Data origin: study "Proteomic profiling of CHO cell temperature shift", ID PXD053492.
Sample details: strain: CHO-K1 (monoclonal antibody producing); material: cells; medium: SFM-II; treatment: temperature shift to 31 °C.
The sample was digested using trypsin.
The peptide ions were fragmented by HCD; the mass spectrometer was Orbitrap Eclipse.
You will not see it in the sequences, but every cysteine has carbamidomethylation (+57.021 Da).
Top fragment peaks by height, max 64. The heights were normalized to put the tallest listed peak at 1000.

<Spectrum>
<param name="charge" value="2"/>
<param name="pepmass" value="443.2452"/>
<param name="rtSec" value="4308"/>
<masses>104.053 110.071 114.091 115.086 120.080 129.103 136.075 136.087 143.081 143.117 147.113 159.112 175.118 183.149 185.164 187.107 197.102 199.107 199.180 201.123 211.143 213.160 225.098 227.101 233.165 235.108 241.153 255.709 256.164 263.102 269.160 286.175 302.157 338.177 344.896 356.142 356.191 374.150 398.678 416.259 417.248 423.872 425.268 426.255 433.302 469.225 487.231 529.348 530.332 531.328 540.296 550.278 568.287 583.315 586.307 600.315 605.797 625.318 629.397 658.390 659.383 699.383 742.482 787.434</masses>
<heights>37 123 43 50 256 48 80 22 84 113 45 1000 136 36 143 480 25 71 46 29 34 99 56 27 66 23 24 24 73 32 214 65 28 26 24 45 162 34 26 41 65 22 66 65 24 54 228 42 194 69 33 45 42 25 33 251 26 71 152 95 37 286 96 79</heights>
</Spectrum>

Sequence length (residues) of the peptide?
8 residues.

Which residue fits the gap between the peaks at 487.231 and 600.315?
The spacing comes out at 113.084. That corresponds to leucine or isoleucine (L/I), residue mass 113.084.

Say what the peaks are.
* 269.160 = y2+ +HL
* 356.191 = y3+ +S
* 487.231 = y4+ +M
* 600.315 = y5+ +L
* 699.383 = y6+ +V
* 187.107 = b2+ +SV
* 286.175 = b3+ +V
* 114.091 = y1-H2O+
* 338.177 = y3-H2O+
* 469.225 = y4-H2O+
* 159.112 = a2+
* 185.164 = internal VL-CO
* 197.102 = internal SH-CO
* 213.160 = internal VL
* 225.098 = internal SH
* 104.053 = imm(M)
* 110.071 = imm(H)

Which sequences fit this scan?
SVVLMSHL
Conf.: 0.99
Alternatives: -

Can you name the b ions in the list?
b2 and b3.